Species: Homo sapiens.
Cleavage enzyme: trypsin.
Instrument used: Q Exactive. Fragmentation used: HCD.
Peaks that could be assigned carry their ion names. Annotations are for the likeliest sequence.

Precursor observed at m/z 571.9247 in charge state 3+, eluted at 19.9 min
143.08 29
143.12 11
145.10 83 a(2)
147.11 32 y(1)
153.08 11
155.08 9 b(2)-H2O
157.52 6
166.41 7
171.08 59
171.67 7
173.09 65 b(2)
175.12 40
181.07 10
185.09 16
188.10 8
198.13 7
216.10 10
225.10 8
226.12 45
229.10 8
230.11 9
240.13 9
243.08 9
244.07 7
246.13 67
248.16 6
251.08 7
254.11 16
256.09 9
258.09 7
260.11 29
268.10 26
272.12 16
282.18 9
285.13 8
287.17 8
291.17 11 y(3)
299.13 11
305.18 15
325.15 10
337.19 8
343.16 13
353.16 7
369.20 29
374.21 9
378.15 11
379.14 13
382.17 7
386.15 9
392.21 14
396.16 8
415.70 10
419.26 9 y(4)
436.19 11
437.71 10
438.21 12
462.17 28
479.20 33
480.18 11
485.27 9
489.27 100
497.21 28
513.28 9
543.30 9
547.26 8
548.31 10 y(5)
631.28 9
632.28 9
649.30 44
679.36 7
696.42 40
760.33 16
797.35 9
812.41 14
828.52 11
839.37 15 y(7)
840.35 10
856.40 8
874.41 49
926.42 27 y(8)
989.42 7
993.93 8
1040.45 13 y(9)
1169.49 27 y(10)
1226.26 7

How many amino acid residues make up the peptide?
15 residues.

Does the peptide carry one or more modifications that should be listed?
Yes. Mods: carbamidomethylation on C4 and carbamidomethylation on C9.

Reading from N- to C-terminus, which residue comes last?
Lysine, K.

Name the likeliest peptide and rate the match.
- TAVC(cam)IENSC(cam)MEKGSK (0.99)

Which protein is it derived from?
Periostin (POSTN, Q15063), residues 464 to 478.